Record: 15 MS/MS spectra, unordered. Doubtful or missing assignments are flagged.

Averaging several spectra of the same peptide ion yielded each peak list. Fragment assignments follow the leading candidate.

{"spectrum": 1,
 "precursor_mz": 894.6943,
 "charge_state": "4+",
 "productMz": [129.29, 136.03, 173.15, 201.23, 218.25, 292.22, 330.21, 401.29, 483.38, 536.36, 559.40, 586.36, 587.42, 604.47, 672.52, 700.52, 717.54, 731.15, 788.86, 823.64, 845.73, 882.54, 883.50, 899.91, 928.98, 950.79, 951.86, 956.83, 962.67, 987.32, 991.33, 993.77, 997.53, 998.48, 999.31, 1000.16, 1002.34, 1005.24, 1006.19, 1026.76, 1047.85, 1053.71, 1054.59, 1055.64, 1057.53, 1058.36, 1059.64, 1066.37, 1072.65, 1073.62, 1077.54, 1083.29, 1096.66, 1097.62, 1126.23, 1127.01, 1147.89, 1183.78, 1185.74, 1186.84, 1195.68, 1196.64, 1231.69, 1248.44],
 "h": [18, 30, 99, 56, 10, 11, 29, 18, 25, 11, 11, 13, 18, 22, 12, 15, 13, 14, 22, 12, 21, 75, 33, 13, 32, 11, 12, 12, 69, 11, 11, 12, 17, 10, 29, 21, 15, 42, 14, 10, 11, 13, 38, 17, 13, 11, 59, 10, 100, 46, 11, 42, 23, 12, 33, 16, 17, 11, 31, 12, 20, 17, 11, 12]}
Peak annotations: y2 at 218.25, y7 at 882.54, y8 at 997.53, y9 at 1096.66, y10 at 1195.68, y12^2 at 731.15, y14^2 at 823.64, y26^3 at 1005.24, y27^3 at 1059.64, y28^3 at 1083.29, y29^3 at 1126.23, b2 at 201.23, b3 at 330.21, b4 at 401.29, b22-H2O^2 at 1231.69, a2 at 173.15, a5 at 536.36, a10 at 1054.59, immonium Y at 136.03, y7 isotope at 883.50, y8 isotope at 998.48, y9 isotope at 1097.62, y10 isotope at 1196.64
Putative peptide: SLEAYQTSSDFVRPHLVNAHQVVDPYFQEAK (prob. 0.99)
Chemical formula: C161H239N43O50

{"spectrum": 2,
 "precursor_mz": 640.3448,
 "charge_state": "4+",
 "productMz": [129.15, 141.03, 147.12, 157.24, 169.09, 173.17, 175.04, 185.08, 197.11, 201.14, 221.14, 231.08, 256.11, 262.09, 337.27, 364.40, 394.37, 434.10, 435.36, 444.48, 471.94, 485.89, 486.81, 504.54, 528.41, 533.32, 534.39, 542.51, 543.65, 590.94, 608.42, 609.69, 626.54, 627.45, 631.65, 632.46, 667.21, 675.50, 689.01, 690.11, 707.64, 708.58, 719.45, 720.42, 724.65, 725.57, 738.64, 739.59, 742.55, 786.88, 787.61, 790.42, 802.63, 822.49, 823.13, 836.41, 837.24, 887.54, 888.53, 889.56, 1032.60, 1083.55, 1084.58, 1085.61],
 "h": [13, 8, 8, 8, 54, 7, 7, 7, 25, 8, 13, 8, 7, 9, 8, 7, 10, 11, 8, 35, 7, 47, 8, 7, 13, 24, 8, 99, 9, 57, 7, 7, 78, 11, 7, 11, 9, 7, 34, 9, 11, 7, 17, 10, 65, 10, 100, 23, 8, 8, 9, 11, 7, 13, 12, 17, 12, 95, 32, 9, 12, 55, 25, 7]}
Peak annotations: y1 at 147.12, y2 at 262.09, y4 at 434.10, y5 at 533.32, y6 at 632.46, y7 at 719.45, y8 at 790.42, y9 at 887.54, y9^2 at 444.48, b2^2 at 157.24, b6^2 at 364.40, b9^2 at 485.89, b11^2 at 590.94, b13^2 at 689.01, b15^2 at 786.88, b16^2 at 836.41, a1 or y1-H2O at 129.15, b10^2 or y11^2 at 542.51, y15^2 or b14^2 at 738.64, b10 or y11 at 1083.55, y5 isotope at 534.39, y7 isotope at 720.42, y9 isotope at 888.53
Putative peptide: RREVGEGGELPVPVPVPASVVGDDK (prob. 0.99)
Chemical formula: C111H184N32O37

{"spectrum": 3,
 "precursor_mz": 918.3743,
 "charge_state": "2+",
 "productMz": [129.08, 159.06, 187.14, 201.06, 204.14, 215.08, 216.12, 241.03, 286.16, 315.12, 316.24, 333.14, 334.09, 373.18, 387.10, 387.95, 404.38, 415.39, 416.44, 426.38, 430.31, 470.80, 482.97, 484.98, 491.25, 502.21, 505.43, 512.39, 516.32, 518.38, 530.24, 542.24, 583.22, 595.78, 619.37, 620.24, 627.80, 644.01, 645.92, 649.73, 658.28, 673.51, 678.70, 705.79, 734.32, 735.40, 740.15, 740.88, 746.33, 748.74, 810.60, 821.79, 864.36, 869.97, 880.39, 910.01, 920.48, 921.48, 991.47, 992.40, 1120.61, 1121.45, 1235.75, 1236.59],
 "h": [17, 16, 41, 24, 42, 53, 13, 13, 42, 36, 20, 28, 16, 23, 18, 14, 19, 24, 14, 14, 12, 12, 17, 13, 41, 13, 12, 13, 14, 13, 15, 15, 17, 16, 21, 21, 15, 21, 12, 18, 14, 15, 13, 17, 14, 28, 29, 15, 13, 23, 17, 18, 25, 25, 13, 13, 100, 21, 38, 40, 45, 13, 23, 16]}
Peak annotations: y2 at 204.14, y3 at 333.14, y4 at 404.38, y5 at 491.25, y7 at 619.37, y8 at 734.32, y10 at 920.48, y11 at 991.47, y12 at 1120.61, b2 at 215.08, b3 at 286.16, b5 at 530.24, y1-H2O at 129.08, b6-H2O at 583.22, a2 at 187.14, a5 at 502.21, y10 isotope at 921.48, y12 isotope at 1121.45
Putative peptide: VDAEDAN[Deamidated]EAGEDGASAEGK (prob. 0.99)
Chemical formula: C71H110N20O37

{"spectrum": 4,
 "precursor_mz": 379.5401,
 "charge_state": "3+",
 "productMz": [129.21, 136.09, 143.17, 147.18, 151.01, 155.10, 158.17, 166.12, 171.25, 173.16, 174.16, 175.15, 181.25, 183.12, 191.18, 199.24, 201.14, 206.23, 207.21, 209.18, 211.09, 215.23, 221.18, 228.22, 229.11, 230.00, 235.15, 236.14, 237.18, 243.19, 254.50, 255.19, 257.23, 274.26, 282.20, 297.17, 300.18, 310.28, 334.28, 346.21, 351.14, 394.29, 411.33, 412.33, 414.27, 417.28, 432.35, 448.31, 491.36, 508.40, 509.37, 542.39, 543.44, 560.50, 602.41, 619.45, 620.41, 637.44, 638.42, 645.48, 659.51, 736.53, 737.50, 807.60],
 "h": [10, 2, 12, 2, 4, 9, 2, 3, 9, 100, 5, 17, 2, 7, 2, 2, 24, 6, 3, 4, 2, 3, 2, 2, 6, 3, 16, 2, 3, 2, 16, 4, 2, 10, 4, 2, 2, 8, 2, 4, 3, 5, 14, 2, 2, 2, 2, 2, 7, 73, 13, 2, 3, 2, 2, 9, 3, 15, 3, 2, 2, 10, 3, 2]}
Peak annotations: y1 at 175.15, y2 at 274.26, y3 at 411.33, y3^2 at 206.23, y4 at 508.40, y5 at 637.44, y6 at 736.53, y7 at 807.60, b2 at 201.14, y2-NH3 at 257.23, y3-NH3 at 394.29, y4-NH3 at 491.36, y5-H2O at 619.45, y5-H2O^2 at 310.28, a2 at 173.16, y3 isotope at 412.33, y4 isotope at 509.37, y5 isotope at 638.42, y6 isotope at 737.50
Putative peptide: SLEAVEPHVR (prob. 0.99)
Chemical formula: C49H81N15O16

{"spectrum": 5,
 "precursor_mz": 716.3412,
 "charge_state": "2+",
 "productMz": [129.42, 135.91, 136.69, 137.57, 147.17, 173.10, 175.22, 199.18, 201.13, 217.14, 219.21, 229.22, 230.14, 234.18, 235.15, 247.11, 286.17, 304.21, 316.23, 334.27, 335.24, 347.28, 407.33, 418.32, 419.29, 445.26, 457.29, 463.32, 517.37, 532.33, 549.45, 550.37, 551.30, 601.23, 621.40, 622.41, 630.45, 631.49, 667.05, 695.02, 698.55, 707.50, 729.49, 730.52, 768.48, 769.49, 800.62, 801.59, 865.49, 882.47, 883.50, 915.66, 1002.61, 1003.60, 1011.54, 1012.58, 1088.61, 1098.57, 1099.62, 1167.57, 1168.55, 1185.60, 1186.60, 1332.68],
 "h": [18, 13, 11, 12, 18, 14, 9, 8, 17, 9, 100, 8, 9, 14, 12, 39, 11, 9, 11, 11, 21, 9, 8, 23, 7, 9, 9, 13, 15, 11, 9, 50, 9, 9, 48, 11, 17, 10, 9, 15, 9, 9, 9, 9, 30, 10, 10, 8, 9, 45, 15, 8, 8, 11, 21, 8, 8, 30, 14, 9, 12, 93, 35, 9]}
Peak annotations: y1 at 147.17, y2 at 234.18, y3 at 335.24, y4 at 463.32, y5 at 550.37, y6 at 621.40, y7 at 768.48, y8 at 882.47, y9 at 1011.54, y10 at 1098.57, y11 at 1185.60, y12 at 1332.68, y12^2 at 667.05, b2 at 247.11, b3 at 334.27, y2-NH3 at 217.14, y4-H2O at 445.26, y11-H2O at 1167.57, y11-NH3 at 1168.55, b2-H2O at 229.22, b3-H2O at 316.23, a2 at 219.21, b5-H2O or y5-H2O at 532.33, y8-NH3 or b8-NH3 at 865.49, p-H2O^2 at 707.50, y5 isotope at 551.30, y6 isotope at 622.41, y7 isotope at 769.49, y8 isotope at 883.50, y9 isotope at 1012.58, y10 isotope at 1099.62, y11 isotope at 1186.60
Putative peptide: VFSSENFASQTSK (prob. 0.99)
Chemical formula: C62H94N16O23

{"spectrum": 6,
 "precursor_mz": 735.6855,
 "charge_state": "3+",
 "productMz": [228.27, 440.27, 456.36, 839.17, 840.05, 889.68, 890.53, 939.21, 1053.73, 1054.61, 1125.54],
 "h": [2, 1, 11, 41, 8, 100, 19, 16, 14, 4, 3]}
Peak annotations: y4 at 456.36, y14^2 at 839.17, y15^2 at 889.68, y16^2 at 939.21, y18^2 at 1053.73
Putative peptide: VDNVTYEEDQRSDVVPSPR (prob. 0.90)
Chemical formula: C92H145N27O36

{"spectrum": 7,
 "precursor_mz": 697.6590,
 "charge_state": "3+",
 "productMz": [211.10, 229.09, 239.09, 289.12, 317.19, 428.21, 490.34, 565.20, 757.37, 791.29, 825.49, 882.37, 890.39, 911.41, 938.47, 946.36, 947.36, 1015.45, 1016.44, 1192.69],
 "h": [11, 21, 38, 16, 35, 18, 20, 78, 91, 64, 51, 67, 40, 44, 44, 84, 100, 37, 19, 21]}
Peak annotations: y7 at 757.37, y9 at 1015.45, b2 at 239.09, b5 at 565.20, b7 at 791.29, b8 at 890.39, a2 at 211.10, y9 isotope at 1016.44
Putative peptide: THPDNPEVDAEEALPEATR (prob. 0.90)
Chemical formula: C87H135N25O35

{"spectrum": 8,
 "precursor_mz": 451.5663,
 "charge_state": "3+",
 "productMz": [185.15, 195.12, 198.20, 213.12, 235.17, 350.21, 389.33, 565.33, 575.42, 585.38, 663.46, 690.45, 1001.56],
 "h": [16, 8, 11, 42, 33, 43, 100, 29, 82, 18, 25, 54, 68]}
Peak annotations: y3 at 389.33, y3^2 at 195.12, y4 at 575.42, y5 at 690.45, y8 at 1001.56, b6 at 663.46, b2-NH3 at 198.20
Putative peptide: TLHPDVDWLEK (prob. 0.90)
Chemical formula: C62H93N15O19

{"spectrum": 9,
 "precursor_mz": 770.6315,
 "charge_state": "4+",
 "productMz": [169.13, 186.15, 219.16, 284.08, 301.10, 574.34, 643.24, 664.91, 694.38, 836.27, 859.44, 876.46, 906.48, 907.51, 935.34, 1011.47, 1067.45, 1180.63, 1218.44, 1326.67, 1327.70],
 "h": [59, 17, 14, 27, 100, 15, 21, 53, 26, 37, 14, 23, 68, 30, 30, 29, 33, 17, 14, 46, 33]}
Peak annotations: y6 at 694.38, y8 at 906.48, y12 at 1326.67, b3 at 301.10, b8 at 876.46, b3-NH3 at 284.08, b8-NH3 at 859.44, b12-NH3 at 1218.44, y8 isotope at 907.51, y12 isotope at 1327.70
Putative peptide: SNVVDDM[Oxidation]VSSNAILYEPGEHPDHVVVIK (prob. 0.60) or other (prob. 0.40)

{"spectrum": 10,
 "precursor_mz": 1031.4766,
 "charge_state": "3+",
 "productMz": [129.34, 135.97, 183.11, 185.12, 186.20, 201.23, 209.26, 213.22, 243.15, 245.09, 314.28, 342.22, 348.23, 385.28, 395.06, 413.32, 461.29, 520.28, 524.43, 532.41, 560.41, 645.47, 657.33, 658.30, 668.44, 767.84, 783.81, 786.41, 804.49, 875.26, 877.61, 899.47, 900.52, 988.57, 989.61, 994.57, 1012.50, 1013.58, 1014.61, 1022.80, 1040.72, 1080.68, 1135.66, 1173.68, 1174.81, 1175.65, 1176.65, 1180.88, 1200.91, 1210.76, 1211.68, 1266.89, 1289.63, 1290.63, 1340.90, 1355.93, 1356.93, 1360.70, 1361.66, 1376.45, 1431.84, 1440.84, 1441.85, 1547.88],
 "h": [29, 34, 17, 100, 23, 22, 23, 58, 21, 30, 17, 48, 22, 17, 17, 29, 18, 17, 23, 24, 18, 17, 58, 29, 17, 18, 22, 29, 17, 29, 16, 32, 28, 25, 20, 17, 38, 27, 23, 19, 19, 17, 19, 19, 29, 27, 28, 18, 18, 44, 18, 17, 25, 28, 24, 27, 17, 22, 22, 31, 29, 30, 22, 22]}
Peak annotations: y5 at 520.28, y6 at 657.33, y7 at 786.41, y8 at 899.47, y9 at 1012.50, y11 at 1289.63, y12 at 1360.70, y20^3 at 783.81, y21^2 at 1210.76, y23^2 at 1340.90, y24^2 at 1376.45, y25^2 at 1440.84, b2 at 213.22, b3 at 342.22, b4 at 413.32, b5 at 560.41, b11 at 1290.63, y2-H2O at 245.09, y9-H2O at 994.57, a2 at 185.12, a3 at 314.28, a4 at 385.28, a5 at 532.41, a6 or y11^2 at 645.47, y13 or y25-H2O^2 at 1431.84, immonium Y at 135.97, y6 isotope at 658.30, y9 isotope at 1013.58, y12 isotope at 1361.66
Putative peptide: VIEAFLAC[Carbamidomethyl]DRN[Deamidated]EELAANYLLEHAGEED (prob. 0.70) or VIEAFLAC[Carbamidomethyl]DRNEELAAN[Deamidated]YLLEHAGEED (prob. 0.30)

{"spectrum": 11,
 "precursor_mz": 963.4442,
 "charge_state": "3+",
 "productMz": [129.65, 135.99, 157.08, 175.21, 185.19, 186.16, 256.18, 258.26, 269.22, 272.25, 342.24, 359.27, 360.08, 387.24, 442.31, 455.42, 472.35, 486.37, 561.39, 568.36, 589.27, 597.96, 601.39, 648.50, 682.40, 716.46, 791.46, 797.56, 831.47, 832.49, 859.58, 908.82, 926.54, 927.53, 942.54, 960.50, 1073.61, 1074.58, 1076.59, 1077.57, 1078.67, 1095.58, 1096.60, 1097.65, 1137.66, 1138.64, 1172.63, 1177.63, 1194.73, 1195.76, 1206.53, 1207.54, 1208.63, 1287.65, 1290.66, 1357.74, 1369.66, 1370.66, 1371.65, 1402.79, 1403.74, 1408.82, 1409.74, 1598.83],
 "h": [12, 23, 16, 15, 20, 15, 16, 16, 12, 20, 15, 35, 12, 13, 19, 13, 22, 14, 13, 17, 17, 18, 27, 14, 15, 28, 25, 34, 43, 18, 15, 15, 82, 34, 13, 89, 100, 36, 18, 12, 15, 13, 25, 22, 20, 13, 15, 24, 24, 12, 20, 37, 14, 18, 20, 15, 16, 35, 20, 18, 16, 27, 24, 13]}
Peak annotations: y1 at 175.21, y2 at 272.25, y3 at 359.27, y4 at 472.35, y5 at 601.39, y6 at 716.46, y7 at 831.47, y8 at 960.50, y9 at 1073.61, y10 at 1172.63, y11 at 1287.65, y12 at 1402.79, b5 at 568.36, b6 at 682.40, b7 at 797.56, b8 at 926.54, b10 at 1137.66, b11 at 1194.73, b11^2 at 597.96, b16^2 at 908.82, y1-H2O at 157.08, y8-H2O at 942.54, b11-NH3 at 1177.63, b12 or b24^2 at 1357.74, y3 isotope at 360.08, y7 isotope at 832.49, b8 isotope at 927.53, y9 isotope at 1074.58, b10 isotope at 1138.64, b11 isotope at 1195.76, y12 isotope at 1403.74
Putative peptide: RIGQLNDEPNGYEDDVIEDDEISPR (prob. 0.99)
Chemical formula: C120H186N34O49

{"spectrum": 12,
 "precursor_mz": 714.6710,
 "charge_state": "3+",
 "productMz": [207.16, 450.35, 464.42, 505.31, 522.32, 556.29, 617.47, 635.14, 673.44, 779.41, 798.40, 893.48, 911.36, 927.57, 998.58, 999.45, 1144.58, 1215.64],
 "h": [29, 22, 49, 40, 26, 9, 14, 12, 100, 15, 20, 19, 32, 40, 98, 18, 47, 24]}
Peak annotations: y4 at 505.31, y9 at 1144.58, y10 at 1215.64, b10 at 927.57, b10^2 at 464.42, b14^2 at 673.44, y6-H2O at 779.41, y7-NH3 at 893.48, b11 or b19^2 at 998.58
Putative peptide: SSGHTTGTVVAYALEYNDEK (prob. 0.60) or other (prob. 0.40)

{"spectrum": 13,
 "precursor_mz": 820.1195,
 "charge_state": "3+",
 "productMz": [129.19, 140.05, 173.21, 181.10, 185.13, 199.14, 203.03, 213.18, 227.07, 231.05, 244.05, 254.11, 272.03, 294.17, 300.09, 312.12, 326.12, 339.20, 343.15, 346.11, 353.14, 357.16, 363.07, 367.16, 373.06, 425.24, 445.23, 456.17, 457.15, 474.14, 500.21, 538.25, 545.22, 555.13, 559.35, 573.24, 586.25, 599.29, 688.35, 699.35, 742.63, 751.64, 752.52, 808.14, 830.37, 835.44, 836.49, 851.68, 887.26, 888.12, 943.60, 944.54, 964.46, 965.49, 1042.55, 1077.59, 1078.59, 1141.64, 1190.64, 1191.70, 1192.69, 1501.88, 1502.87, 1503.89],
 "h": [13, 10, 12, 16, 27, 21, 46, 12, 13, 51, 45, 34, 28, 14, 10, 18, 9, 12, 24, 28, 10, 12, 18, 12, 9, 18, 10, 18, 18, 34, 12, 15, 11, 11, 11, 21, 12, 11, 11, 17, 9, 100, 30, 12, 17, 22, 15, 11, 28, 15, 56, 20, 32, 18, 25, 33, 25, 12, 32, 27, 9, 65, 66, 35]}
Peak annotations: y4 at 445.23, y5 at 559.35, y6 at 688.35, y7 at 835.44, y8 at 964.46, y9 at 1077.59, y10 at 1190.64, y13 at 1501.88, y13^2 at 751.64, y14^2 at 808.14, y15^2 at 851.68, y16^2 at 887.26, y17^2 at 943.60, b2 at 231.05, b3 at 346.11, b4 at 474.14, b5 at 573.24, b4-H2O at 456.17, b5-H2O at 555.13, a2 at 203.03, a5 at 545.22, y8 isotope at 965.49, y9 isotope at 1078.59, y10 isotope at 1191.70, y13 isotope at 1502.87
Putative peptide: TEDQVIASIPTILLEFENGLKK (prob. 0.99)
Chemical formula: C111H184N26O36

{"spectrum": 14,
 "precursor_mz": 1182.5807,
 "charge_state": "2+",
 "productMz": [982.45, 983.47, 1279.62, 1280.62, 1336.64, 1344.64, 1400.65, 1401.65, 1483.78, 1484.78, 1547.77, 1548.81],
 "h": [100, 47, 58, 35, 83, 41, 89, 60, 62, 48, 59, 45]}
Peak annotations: y13 at 1400.65, y14 at 1547.77, y13 isotope at 1401.65, y14 isotope at 1548.81
Putative peptide: VGIFDADVFGPSLPTM[Oxidation]VSPENR (prob. 0.60) or other (prob. 0.40)

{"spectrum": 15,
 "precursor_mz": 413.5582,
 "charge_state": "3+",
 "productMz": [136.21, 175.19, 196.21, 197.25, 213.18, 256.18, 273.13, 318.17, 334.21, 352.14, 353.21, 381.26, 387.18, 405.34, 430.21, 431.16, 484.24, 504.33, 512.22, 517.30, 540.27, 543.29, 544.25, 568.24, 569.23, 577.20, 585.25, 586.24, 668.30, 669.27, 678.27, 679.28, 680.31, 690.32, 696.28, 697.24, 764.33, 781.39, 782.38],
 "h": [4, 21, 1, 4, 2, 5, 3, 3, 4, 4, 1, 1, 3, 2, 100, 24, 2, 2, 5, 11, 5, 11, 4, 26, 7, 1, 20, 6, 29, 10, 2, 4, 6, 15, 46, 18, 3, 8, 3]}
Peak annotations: y1 at 175.19, y4 at 430.21, y5 at 543.29, b5^2 at 256.18, b6 at 568.24, b7 at 696.28, y10-H2O^2 at 484.24, b3-NH3 at 352.14, b7-NH3 at 679.28, a7 at 668.30, y4 isotope at 431.16, y5 isotope at 544.25, b6 isotope at 569.23, b7 isotope at 697.24
Putative peptide: RPDAAGQLPSAR (prob. 0.90)
Chemical formula: C51H87N19O17

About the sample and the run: The sample was sourced from Zea mays. Spectra were acquired by HCD fragmentation. Low-resolution MS/MS; allow 0.5 m/z on fragment masses.